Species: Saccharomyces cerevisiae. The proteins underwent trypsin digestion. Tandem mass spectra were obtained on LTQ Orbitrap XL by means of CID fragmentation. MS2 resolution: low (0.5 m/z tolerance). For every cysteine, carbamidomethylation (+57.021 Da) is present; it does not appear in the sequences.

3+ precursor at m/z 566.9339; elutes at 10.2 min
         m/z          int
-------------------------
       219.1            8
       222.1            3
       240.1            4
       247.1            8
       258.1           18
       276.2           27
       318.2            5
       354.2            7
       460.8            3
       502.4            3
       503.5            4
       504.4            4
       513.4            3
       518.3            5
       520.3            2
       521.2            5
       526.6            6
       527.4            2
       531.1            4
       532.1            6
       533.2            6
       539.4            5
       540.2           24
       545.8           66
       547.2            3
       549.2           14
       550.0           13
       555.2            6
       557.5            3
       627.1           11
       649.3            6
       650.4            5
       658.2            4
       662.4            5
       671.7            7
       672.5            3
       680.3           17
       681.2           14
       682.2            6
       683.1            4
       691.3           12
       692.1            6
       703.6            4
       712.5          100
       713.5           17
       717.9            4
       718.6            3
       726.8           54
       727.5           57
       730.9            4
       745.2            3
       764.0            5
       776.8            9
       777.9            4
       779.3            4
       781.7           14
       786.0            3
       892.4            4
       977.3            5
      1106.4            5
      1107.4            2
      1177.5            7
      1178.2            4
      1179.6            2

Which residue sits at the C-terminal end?
Residue: lysine (K).

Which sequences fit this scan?
M[Oxidation]VAEAEKFKEEDEK (0.98)

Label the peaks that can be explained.
219.1 [a2]; 247.1 [b2]; 258.1 [y2-H2O]; 276.2 [y2]; 318.2 [b3]; 520.3 [y4]; 627.1 [y10(2+)]; 649.3 [y5]; 691.3 [y11(2+)]; 712.5 [b12(2+)]; 726.8 [y12(2+)]; 776.8 [b13(2+) or y13(2+)]; 1179.6 [b10]

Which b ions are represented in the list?
b2, b3, b10 and b12.